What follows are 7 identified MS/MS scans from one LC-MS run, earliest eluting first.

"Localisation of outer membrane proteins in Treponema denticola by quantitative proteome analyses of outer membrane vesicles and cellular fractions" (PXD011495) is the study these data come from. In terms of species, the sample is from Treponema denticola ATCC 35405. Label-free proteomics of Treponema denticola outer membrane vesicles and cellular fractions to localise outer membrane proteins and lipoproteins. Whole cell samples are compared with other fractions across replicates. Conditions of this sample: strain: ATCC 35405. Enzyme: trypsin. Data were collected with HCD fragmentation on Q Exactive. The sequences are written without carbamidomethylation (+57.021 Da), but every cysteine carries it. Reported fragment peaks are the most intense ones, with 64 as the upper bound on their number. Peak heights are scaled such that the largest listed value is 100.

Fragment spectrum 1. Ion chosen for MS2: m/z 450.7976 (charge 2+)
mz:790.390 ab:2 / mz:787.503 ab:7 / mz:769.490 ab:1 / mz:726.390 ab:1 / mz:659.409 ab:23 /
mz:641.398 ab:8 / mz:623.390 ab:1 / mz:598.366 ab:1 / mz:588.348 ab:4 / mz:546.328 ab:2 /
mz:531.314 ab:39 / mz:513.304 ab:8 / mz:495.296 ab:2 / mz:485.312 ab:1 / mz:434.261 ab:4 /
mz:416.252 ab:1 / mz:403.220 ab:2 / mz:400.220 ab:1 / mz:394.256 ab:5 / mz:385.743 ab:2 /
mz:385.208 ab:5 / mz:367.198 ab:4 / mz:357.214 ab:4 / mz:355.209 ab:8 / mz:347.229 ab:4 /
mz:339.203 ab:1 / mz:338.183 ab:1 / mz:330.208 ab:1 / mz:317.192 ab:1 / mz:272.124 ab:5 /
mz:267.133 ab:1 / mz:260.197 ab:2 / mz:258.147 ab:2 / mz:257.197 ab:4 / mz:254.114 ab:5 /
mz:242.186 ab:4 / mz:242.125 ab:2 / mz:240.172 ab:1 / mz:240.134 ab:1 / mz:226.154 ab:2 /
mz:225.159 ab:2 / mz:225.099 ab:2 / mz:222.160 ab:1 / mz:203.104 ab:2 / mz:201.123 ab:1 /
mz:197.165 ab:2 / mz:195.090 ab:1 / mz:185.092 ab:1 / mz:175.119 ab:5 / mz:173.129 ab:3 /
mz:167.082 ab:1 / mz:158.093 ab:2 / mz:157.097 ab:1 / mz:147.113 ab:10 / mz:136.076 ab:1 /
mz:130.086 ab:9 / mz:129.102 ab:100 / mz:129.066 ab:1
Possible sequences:
* IKKPSSLK, probability 99%
Calculated mass: 899.5804 Da | Cleavages seen: 7 of 7 | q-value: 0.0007
Interpreted peaks: y1-18 129.102, y1-17 130.086, y1 147.113, int(PS-28) 157.097, int(PS-18) 167.082, int(SL-28) 173.129, int(PS) 185.092, int(SL) 201.123, b2-17 225.159, int(KP) 226.154, b2 242.186, int(PSS-18) 254.114, int(KK) 257.197, y2 260.197, int(PSS) 272.124, y6^2+ 330.208, y3 347.229, int(PSSL) 385.208, y7-17^2+ 385.743, y7^2+ 394.256, int(KPSS) 400.220, y4-18 416.252, y4 434.261, y5-18 513.304, y5 531.314, b6-18 623.390, b6 641.398, y6 659.409, y7-18 769.490, y7 787.503

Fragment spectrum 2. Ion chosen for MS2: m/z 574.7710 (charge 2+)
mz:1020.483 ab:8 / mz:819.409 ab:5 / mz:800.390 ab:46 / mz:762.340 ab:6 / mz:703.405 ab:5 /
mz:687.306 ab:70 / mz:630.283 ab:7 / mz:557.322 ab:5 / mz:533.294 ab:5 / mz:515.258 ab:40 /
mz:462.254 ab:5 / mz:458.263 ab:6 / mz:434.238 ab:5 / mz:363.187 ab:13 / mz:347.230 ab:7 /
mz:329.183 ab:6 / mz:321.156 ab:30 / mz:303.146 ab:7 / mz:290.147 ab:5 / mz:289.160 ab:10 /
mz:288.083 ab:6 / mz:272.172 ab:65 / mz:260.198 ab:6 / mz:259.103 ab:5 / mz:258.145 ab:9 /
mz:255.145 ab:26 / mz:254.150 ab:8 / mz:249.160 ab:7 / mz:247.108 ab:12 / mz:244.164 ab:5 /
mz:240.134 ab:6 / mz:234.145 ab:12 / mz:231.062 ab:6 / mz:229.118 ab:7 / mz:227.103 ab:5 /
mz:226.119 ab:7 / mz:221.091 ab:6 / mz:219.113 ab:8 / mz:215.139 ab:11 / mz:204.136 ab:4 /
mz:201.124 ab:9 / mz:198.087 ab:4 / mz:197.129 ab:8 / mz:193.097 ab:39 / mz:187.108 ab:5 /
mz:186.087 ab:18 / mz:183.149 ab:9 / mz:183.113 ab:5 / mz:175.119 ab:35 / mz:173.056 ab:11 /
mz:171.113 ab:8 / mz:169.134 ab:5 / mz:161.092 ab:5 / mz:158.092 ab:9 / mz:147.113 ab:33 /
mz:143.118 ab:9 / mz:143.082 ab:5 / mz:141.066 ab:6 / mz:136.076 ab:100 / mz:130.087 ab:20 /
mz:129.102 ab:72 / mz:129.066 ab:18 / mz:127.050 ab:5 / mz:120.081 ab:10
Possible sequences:
* GAGYLGDNEPR, probability 99%
Calculated mass: 1147.5258 Da | Cleavages seen: 8 of 10 | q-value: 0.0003
Interpreted peaks: b2 129.066, immonium Y 136.076, int(LG-28) 143.118, a3 158.092, int(LG) 171.113, int(GD) 173.056, y1 175.119, b3 186.087, int(GY-28) 193.097, int(GY) 221.091, int(EP) 227.103, y2-17 255.145, y2 272.172, y4 515.258, y5 630.283, y6 687.306, y7 800.390, y9 1020.483

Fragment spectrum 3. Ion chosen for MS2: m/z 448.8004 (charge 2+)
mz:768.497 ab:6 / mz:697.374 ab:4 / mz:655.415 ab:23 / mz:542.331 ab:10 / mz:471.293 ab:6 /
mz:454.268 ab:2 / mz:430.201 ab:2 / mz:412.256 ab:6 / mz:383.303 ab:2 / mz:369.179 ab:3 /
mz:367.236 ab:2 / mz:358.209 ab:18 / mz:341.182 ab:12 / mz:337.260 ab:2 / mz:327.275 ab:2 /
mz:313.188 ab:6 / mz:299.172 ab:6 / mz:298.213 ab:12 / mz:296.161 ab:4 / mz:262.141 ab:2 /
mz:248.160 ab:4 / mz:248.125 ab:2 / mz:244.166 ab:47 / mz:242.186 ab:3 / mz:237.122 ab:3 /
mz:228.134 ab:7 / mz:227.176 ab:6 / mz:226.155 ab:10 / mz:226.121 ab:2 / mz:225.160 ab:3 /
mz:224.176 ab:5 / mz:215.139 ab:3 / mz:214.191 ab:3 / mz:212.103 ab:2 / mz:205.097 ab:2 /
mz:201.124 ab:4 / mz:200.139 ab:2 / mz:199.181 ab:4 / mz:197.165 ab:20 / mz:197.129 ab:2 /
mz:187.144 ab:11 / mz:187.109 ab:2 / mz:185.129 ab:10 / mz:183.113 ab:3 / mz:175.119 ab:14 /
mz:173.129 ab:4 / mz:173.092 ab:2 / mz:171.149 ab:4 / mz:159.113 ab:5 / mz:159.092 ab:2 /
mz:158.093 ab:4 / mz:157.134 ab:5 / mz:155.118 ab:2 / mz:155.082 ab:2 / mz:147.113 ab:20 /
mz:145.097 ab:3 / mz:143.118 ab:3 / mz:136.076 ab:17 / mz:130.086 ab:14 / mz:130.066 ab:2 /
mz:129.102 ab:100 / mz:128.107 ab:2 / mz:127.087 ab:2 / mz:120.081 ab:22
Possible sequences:
* KILAINPK, probability 99%
Calculated mass: 895.5855 Da | Cleavages seen: 7 of 7 | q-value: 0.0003
Interpreted peaks: y1-18 129.102, y1-17 130.086, y1 147.113, a2 214.191, b2-18 224.176, b2-17 225.160, y2-18 226.155, b2 242.186, y2 244.166, int(ILA) 298.213, int(AIN) 299.172, a3 327.275, b3-18 337.260, y3-17 341.182, y3 358.209, b7-17^2+ 367.236, int(LAIN) 412.256, y4-17 454.268, y4 471.293, y5 542.331, y6 655.415, y7 768.497

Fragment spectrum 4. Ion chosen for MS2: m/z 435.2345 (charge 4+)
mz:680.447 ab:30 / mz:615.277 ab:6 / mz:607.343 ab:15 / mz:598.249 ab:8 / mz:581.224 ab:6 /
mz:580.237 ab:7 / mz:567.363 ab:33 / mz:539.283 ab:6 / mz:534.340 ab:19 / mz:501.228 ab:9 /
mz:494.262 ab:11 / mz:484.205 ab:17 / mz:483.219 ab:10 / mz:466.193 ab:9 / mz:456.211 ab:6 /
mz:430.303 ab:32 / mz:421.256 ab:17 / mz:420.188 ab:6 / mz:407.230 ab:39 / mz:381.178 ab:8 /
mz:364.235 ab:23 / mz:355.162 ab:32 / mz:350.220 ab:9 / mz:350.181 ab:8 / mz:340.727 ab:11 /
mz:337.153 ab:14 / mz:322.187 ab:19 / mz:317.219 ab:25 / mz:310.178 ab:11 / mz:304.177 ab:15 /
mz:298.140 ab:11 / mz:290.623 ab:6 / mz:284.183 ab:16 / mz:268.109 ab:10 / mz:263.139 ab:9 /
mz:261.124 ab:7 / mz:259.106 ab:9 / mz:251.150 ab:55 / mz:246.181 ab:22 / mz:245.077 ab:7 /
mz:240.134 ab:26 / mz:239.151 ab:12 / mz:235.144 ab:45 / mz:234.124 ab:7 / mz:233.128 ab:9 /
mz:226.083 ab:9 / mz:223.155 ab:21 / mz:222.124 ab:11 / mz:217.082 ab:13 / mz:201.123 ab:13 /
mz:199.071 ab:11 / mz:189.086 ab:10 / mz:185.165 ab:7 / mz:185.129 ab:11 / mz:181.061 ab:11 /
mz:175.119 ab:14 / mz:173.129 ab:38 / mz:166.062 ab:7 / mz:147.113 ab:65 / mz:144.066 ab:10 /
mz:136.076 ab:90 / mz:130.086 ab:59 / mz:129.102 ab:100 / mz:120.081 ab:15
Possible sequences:
* QKDENQDTVLHLAVK, probability 99%
Calculated mass: 1736.9057 Da | Cleavages seen: 8 of 14 | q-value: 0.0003
Interpreted peaks: b2-18^2+ 120.081, y1-18 129.102, y1-17 130.086, y1 147.113, b2-18 239.151, b2-17 240.134, y2 246.181, y5^2+ 284.183, y3 317.219, int(HLA) 322.187, y6^2+ 340.727, int(VLH) 350.220, b3-17 355.162, int(LHL) 364.235, int(HLAV) 421.256, y4 430.303, b4-18 483.219, b4-17 484.205, b4 501.228, y5 567.363, b5-17 598.249, b5 615.277, y6 680.447

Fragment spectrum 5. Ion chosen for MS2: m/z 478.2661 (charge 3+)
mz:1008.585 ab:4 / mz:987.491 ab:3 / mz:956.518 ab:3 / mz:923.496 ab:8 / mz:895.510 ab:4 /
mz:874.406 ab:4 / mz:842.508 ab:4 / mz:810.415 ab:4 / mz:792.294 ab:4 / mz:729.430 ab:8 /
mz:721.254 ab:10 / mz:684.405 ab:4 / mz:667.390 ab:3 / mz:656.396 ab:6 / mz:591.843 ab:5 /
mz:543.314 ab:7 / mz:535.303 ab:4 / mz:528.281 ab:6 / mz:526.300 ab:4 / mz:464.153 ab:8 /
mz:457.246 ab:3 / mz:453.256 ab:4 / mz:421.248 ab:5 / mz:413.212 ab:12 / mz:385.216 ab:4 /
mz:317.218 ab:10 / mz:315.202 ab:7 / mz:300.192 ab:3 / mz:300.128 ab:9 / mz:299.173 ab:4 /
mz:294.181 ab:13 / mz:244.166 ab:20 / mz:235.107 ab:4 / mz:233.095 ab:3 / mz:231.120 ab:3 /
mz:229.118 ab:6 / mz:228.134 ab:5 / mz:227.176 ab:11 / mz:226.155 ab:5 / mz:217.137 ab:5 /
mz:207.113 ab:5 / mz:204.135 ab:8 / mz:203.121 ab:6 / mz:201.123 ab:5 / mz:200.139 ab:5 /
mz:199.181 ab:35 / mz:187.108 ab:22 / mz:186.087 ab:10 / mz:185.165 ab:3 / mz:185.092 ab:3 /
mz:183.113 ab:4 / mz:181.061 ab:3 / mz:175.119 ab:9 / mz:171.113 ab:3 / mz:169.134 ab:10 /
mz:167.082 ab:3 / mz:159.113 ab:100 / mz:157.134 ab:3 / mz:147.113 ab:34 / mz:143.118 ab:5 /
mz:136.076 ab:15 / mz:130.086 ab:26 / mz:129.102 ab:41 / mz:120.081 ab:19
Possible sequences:
* SVLLDDRVM(ox)AGIK, probability 90%
Calculated mass: 1431.7756 Da | Cleavages seen: 4 of 12 | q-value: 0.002
Interpreted peaks: y1-18 129.102, y1-17 130.086, y1 147.113, y3^2+ 159.113, b2 187.108, b3 300.192, y3 317.218, y9-64 956.518

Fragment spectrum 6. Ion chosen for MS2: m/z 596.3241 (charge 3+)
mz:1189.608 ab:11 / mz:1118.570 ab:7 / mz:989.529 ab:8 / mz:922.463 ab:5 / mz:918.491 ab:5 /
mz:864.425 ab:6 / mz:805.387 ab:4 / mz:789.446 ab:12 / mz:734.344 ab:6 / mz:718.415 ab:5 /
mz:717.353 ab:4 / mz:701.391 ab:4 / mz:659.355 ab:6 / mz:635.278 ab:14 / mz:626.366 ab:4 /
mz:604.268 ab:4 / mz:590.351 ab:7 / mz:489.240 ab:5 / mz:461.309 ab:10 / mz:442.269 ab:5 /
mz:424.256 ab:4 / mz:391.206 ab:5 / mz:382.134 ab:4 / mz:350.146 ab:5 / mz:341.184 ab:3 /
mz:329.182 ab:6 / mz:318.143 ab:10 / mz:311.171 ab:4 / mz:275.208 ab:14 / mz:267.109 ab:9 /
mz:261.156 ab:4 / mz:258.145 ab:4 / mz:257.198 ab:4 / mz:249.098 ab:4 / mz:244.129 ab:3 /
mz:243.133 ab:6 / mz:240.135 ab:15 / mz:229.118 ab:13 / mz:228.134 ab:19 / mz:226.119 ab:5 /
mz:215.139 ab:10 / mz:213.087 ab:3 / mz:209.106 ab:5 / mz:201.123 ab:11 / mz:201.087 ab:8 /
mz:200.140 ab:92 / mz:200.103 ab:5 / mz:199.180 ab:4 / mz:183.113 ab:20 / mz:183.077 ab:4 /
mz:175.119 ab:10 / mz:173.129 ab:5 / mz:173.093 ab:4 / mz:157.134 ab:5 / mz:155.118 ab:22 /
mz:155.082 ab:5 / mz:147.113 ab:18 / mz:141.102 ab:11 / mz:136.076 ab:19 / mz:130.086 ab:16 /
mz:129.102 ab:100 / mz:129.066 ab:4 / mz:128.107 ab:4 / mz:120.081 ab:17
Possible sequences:
* NIIEKAEAEAQESVKK, probability 99%
Calculated mass: 1785.9472 Da | Cleavages seen: 12 of 15 | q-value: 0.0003
Interpreted peaks: y1-18 129.102, y1-17 130.086, y1 147.113, a2 200.140, b2 228.134, y2-18 257.198, y2 275.208, int(EKA-18) 311.171, int(EKA) 329.182, b7-17^2+ 391.206, int(IEKA) 442.269, y4 461.309, y5 590.351, y12^2+ 659.355, y6 718.415, y7 789.446, y8 918.491, y9 989.529, y10 1118.570, y11 1189.608

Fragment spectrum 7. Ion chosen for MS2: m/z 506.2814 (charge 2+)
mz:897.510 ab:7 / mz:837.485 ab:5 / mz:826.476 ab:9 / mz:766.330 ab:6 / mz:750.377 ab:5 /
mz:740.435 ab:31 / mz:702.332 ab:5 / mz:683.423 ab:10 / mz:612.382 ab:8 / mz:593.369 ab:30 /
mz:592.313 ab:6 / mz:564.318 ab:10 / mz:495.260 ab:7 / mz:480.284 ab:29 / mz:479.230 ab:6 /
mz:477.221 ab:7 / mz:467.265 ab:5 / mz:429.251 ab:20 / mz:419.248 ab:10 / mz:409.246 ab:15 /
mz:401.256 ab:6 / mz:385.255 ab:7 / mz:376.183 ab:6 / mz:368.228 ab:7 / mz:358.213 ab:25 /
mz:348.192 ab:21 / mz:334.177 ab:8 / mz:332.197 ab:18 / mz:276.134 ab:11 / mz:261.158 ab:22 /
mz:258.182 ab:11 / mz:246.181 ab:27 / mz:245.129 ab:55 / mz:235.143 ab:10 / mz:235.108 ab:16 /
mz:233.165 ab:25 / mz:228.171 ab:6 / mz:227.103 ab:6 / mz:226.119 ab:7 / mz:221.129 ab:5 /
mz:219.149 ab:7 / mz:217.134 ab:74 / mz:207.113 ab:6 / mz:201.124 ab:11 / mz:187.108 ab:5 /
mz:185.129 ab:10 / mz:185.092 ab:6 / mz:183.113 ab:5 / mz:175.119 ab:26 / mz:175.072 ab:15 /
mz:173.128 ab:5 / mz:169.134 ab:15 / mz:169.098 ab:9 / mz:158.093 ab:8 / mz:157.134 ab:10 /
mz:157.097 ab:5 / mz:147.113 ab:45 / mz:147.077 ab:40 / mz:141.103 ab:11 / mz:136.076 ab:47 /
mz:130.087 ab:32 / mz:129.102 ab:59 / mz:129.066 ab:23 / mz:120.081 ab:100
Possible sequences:
* SSPFIAYVK, probability 99%
Calculated mass: 1010.5437 Da | Cleavages seen: 7 of 8 | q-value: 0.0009
Interpreted peaks: immonium F 120.081, y1-18 129.102, y1-17 130.087, immonium Y 136.076, a2 147.077, y1 147.113, b2 175.072, y2-18 228.171, y2 246.181, int(FIA) 332.197, int(AYV) 334.177, int(IAY) 348.192, int(PFI) 358.213, y3 409.246, y7^2+ 419.248, int(PFIA) 429.251, y4 480.284, int(FIAY) 495.260, int(PFIAY) 592.313, y5 593.369, y6 740.435, y7 837.485